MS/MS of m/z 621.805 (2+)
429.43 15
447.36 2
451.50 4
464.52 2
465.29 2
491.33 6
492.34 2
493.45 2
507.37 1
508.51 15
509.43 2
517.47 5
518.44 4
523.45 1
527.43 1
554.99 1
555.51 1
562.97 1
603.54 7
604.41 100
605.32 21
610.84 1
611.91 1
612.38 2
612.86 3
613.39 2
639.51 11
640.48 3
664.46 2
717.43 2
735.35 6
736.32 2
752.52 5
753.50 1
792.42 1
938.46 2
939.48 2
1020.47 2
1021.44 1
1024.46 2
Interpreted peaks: 604.41 b4, 605.32 b4 M+1, 508.51 y2, 639.51 y3, 491.33 b3, 735.35 b5, 752.52 y4, 451.50 y1, 612.86 prec-H2O²⁺, 640.48 y3 M+1, 736.32 b5 M+1, 509.43 y2 M+1, 492.34 b3 M+1, 753.50 y4 M+1
Match: (ac)-M(ox)DWLMGK(itraq8)
Assignment confidence: confident
Modifications: acetylation on the N-terminus, oxidation on M1 and an iTRAQ 8-plex tag on K7 | Molecular formula: C48[13C]7H87N12[15N]O15S2 | Explained intensity: 72% | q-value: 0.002 | Source protein: MOB kinase activator 2 (Mob2, A0A8I6ABE4) | Observed mass: 1241.595 Da

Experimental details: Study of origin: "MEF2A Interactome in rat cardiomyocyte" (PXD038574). The sample was prepared from Rattus norvegicus. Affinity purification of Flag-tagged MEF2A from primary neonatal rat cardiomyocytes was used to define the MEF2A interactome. Peptides were produced with trypsin as the protease. Precursors were fragmented using CID; instrument: Orbitrap Fusion. Low-resolution MS/MS; allow 0.5 m/z on fragment masses.